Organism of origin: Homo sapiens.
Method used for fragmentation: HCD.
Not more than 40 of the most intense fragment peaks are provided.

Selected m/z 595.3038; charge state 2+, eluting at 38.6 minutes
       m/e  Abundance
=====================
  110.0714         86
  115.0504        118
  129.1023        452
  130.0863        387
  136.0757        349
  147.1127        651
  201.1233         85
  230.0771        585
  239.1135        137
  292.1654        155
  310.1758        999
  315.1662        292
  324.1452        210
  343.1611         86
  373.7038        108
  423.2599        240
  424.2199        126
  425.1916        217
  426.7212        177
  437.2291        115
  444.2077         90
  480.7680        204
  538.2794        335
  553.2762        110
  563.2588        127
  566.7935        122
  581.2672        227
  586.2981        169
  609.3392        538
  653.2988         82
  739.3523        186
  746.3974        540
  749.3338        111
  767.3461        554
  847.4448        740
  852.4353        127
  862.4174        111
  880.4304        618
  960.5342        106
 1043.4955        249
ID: GGDLTHWIYK (99%)
Modifications: none | Molecular formula: C56H80N14O15 | Explained intensity: 96% | Bond coverage: 9 of 9
Fragment assignments: imm. H = 110.0714, b2 = 115.0504, y1-H2O = 129.1023, y1-NH3 = 130.0863, imm. Y = 136.0757, y1 = 147.1127, b3 = 230.0771, internal TH = 239.1135, y2-H2O = 292.1654, y2 = 310.1758, a4 = 315.1662, internal HW = 324.1452, b4 = 343.1611, y5²⁺ = 373.7038, y3 = 423.2599, internal THW = 425.1916, internal HWI = 437.2291, b5 = 444.2077, y7²⁺ = 480.7680, y8²⁺ = 538.2794, a6 = 553.2762, b6-H2O = 563.2588, y9²⁺ = 566.7935, b6 = 581.2672, parent-H2O²⁺ = 586.2981, y4 = 609.3392, a7 = 739.3523, y5 = 746.3974, b7-H2O = 749.3338, b7 = 767.3461, y6 = 847.4448, a8 = 852.4353, b8-H2O = 862.4174, b8 = 880.4304, y7 = 960.5342, b9 = 1043.4955